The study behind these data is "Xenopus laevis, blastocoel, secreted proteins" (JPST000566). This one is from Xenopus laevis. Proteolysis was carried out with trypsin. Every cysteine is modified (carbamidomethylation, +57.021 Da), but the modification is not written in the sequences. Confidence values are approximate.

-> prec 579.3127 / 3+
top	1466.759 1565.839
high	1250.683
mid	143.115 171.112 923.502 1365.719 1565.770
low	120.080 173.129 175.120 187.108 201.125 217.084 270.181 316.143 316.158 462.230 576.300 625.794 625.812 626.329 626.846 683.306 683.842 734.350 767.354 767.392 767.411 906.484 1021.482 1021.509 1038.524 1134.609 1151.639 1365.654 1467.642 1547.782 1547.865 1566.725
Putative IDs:
* AVVTDVLDRPSNFFR | very strong
Chemical formula: C78H122N22O23; Monoisotopic mass: 1734.9053 Da; Bond coverage: 9 of 14; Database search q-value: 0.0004; Stretches of unproven order: A1-V2, P10-F14
Labelled peaks: y1 = 175.120 | y6 = 767.392 | y7 = 923.502 | y7 2+ = 462.230 | y8 = 1038.524 | y9 = 1151.639 | y9 2+ = 576.300 | y10 = 1250.683 | y10 2+ = 625.812 | y11 = 1365.719 | y12 = 1466.759 | y13 = 1565.839 | b2 = 171.112 | b3 = 270.181 | y7-NH3 = 906.484 | y8-NH3 = 1021.482 | y9-NH3 = 1134.609 | y13-H2O = 1547.782 | a2 = 143.115 | internal-VT-CO = 173.129 | internal-VT = 201.125 | internal-TD = 217.084 | internal-VTD = 316.158 | F immonium = 120.080